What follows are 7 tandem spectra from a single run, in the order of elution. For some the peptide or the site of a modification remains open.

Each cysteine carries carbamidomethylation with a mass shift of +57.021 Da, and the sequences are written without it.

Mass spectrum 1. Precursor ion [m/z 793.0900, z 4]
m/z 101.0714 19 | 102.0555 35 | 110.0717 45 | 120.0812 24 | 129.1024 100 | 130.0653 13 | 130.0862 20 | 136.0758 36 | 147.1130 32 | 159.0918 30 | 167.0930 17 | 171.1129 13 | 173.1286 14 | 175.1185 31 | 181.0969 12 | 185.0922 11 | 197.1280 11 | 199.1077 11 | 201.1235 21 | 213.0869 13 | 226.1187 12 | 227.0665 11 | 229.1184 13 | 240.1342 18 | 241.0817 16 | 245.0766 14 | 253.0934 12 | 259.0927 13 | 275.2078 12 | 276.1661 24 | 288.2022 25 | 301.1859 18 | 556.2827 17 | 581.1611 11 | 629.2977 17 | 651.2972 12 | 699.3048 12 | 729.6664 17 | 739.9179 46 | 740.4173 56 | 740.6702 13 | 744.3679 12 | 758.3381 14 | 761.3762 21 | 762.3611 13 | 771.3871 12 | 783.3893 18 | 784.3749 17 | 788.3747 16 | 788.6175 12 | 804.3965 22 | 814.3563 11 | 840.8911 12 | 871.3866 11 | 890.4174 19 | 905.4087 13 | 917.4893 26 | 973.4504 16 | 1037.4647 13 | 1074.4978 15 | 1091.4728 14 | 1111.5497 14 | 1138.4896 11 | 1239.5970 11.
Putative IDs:
- WTHDKYQGDGIVEDEEETM(+15.99)ENNEEKK | probable, 90%
Chemical formula: C132H197N35O54S; Protein: Bcl-2-associated transcription factor 1 (BCLAF1, Q9NYF8); Species: Homo sapiens
Matched peaks:
ion	m/z
y1	147.11
y2	275.21
y6	761.38
y7	890.42
y8	1037.46
y9	1138.49
b11^2	651.30
y1-18	129.10
y1-17	130.09
y8-64	973.45
y9-64	1074.50
b6-17	814.36
imm Q	101.07
imm E	102.06
imm H	110.07
imm Y	136.08
imm W	159.09

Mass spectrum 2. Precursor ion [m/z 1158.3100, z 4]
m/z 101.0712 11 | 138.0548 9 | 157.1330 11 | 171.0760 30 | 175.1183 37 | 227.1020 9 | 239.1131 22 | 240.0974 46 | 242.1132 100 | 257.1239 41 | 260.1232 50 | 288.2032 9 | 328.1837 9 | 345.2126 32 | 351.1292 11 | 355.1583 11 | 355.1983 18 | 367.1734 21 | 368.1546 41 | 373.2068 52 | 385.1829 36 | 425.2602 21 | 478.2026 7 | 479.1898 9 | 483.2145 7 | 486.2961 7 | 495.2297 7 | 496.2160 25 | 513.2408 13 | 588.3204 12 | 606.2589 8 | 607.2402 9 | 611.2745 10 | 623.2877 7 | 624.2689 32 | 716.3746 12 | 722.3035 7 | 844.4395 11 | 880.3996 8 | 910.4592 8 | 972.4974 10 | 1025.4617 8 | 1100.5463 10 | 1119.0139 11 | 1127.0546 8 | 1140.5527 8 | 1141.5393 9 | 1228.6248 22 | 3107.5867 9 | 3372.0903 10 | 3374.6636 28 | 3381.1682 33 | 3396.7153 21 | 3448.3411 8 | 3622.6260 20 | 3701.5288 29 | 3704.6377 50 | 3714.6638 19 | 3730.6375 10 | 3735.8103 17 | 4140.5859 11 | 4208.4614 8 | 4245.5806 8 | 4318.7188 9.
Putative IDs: none found

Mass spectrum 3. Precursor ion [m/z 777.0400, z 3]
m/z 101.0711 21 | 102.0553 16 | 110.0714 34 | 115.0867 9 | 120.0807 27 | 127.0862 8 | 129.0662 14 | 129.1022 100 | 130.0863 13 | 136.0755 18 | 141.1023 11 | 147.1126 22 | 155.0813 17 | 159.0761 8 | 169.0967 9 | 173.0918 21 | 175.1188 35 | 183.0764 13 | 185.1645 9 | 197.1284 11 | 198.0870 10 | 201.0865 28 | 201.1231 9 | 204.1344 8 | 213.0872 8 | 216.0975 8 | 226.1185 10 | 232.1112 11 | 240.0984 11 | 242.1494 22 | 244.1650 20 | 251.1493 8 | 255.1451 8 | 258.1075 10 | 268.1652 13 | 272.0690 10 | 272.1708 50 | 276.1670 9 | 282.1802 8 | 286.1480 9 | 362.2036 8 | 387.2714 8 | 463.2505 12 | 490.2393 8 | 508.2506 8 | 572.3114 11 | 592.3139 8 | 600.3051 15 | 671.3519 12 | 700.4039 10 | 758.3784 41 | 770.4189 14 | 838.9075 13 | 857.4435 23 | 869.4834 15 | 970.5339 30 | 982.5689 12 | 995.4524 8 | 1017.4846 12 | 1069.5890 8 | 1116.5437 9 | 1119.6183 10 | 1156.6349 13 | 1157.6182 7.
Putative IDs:
- EAIQCVDN(+0.98)NQSVLVSAHTSAGK | unlikely, 30%
- EAIQCVDNN(+0.98)QSVLVSAHTSAGK | unlikely, 25%
- EAIQ(+0.98)CVDNNQSVLVSAHTSAGK | unlikely, 20%
- EAIQCVDNNQ(+0.98)SVLVSAHTSAGK | unlikely, 15%
Localization is not certain.
Protein: Exosome RNA helicase MTR4 (MTREX, P42285); Species: Homo sapiens
Matched peaks (top candidate):
ion	m/z
y1	147.11
y2	204.13
y4	362.20
y5	463.25
y6	600.31
y7	671.35
y8	758.38
y9	857.44
y10	970.53
y11	1069.59
y12	1156.63
b2	201.09
y1-18	129.10
y1-17	130.09
b2-18	183.08
a1	102.06
a2	173.09
int(SAG-18)	198.09
int(SAG)	216.10
imm Q	101.07
imm H	110.07

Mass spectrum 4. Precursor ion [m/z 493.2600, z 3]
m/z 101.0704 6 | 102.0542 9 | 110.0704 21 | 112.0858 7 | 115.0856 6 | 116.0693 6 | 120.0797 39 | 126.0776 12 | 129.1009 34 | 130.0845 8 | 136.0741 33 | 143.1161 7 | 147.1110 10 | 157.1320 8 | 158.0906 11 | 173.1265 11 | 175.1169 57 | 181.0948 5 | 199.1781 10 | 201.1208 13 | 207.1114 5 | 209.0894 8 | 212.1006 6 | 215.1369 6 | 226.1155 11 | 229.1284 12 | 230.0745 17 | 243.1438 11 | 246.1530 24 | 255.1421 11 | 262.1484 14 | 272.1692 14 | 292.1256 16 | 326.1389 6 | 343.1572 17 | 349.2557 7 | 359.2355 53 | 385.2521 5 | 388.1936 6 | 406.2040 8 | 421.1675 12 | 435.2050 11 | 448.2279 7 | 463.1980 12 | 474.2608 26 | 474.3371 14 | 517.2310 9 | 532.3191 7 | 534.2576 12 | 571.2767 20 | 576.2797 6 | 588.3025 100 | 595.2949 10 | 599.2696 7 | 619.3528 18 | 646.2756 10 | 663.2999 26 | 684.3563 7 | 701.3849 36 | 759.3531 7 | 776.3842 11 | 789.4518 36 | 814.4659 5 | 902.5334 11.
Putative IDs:
- NKYQELINDIAR via the M+1 peak | probable, 90%
Chemical formula: C64H105N19O21; Protein: Ras GTPase-activating-like protein IQGAP1 (IQGAP1, P46940); Species: Homo sapiens
Matched peaks:
ion	m/z
y1	175.12
y2	246.15
y3	359.24
y4	474.26
y5	588.30
y6	701.38
y7	814.47
b2	243.14
b3	406.20
b4	534.26
b5	663.30
b6	776.38
y1-17	158.09
y2-17	229.13
y5-17	571.28
y6-17	684.36
b2-17	226.12
b3-18	388.19
b4-17	517.23
b5-17	646.28
b6-17	759.35
int(ND)	230.07
int(YQ)	292.13
int(IND)	343.16
int(YQE)	421.17
imm Q	101.07
imm E	102.05
imm R-17	112.09
imm Y	136.07

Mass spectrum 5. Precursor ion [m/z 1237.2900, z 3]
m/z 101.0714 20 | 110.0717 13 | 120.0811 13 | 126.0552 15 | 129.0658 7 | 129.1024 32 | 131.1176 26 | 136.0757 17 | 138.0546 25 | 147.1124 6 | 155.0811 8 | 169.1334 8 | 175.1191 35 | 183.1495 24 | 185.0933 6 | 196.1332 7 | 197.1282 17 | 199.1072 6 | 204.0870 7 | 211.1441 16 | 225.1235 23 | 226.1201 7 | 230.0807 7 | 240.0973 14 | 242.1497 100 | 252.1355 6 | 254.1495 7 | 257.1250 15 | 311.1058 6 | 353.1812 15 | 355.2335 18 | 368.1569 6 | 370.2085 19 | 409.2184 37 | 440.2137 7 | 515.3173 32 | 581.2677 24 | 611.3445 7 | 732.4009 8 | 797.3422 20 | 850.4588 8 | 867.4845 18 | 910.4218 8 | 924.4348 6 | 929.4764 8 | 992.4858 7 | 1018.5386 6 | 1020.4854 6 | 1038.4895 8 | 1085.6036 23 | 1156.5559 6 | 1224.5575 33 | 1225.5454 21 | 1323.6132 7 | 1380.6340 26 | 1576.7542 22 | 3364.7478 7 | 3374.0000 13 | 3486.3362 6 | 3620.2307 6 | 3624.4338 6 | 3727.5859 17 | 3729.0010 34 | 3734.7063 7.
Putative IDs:
- IQLQQQQQQSCQHLGLLTPVGVGEQLSEGDYAR via the M+1 peak | probable, 85%
Chemical formula: C157H254N48O54S; Protein: Ankyrin repeat domain-containing protein 17 (ANKRD17, O75179); Species: Homo sapiens
Matched peaks:
ion	m/z
y1	175.12
y3	409.22
y5	581.27
y7	797.34
y8	910.42
y9	1038.49
y11	1224.56
y12	1323.61
y13	1380.63
y15	1576.75
b2	242.15
b3	355.23
b5	611.34
y9-18	1020.49
b2-17	225.12
int(PV-28)	169.13
int(PV)	197.13
int(TP)	199.11
int(PVG)	254.15
int(QQ)	257.13
int(QLQ)	370.21
imm Q	101.07
imm H	110.07
imm Y	136.08

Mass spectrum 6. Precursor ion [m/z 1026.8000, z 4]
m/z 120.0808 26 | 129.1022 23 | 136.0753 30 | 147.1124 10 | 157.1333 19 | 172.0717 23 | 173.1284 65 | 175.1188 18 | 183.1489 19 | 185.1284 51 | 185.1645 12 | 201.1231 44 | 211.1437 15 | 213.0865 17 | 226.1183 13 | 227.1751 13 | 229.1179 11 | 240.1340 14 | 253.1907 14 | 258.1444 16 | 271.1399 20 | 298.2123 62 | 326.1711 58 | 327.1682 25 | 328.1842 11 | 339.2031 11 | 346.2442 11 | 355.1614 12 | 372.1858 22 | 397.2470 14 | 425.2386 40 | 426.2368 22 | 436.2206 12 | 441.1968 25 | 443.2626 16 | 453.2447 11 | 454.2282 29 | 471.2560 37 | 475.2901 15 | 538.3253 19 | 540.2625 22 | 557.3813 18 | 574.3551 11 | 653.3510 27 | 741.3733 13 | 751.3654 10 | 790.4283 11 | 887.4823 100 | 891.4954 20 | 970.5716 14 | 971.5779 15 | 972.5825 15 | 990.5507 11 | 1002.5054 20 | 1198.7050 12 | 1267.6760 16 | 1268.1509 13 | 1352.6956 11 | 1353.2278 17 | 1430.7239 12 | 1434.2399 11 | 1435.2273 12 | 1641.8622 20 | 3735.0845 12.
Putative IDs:
- SLGNVIDPLDVIYGISLQGLHNQLLNSNLDPSEVEKAK via the M+1 peak | probable, 90%
Chemical formula: C181H296N48O60; Protein: Valine--tRNA ligase (VARS1, P26640); Species: Homo sapiens
Matched peaks:
ion	m/z
y1	147.11
y3	346.24
y4	475.29
y5	574.36
y7	790.43
y8	887.48
y9	1002.51
y26^2	1434.24
b2	201.12
b3	258.14
b4	372.19
b5	471.26
y1-18	129.10
b3-18	240.13
b4-17	355.16
b5-18	453.24
b5-17	454.23
b9-18	891.50
a2	173.13
a5	443.26
int(GNV)	271.14
int(IDP)	326.17
int(VID)	328.18
int(VIDP)	425.24
int(DPLD)	441.20
int(PLDVI)	538.33
imm Y	136.08

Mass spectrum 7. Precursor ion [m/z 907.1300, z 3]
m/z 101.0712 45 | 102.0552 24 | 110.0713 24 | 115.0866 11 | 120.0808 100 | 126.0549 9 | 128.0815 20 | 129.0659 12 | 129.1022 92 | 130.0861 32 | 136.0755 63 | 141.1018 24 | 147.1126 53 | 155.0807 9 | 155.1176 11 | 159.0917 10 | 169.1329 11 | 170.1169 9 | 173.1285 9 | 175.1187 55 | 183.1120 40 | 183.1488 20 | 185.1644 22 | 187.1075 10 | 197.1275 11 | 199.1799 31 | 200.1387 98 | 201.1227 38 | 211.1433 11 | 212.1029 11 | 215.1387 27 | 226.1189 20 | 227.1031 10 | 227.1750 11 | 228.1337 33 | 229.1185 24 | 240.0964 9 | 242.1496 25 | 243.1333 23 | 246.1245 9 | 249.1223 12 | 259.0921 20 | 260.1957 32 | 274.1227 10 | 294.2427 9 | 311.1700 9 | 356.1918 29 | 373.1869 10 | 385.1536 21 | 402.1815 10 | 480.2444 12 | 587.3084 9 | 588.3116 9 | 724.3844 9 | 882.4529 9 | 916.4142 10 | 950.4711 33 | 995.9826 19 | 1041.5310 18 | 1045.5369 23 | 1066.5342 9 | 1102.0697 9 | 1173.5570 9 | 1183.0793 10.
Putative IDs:
- NLQCLVIDEADRILDVGFEEELK via the M+1 peak | probable, 90%
Chemical formula: C118H192N30O41S; Protein: ATP-dependent RNA helicase DDX18 (DDX18, Q9NVP1); Species: Homo sapiens
Matched peaks:
ion	m/z
y1	147.11
y2	260.20
y8	950.47
y12^2	724.38
y17^2	995.98
y18^2	1045.54
y19^2	1102.07
b2	228.13
b3	356.19
y1-18	129.10
y1-17	130.09
y20-17^2	1173.56
a2	200.14
int(CLV)	373.19
int(LQC)	402.18
imm Q	101.07
imm E	102.06
imm F	120.08

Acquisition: The sample was prepared from Homo sapiens. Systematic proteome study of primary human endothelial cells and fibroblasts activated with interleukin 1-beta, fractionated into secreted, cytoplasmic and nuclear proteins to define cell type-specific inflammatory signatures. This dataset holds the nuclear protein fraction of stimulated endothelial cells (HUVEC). Recorded for this sample: strain: HUVEC (primary human umbilical vein endothelial cells); material: endothelial cells; treatment: interleukin 1-beta; extract: nuclear protein fraction; method: label-free DDA, Q Exactive. Protease: trypsin. Frag. method: HCD.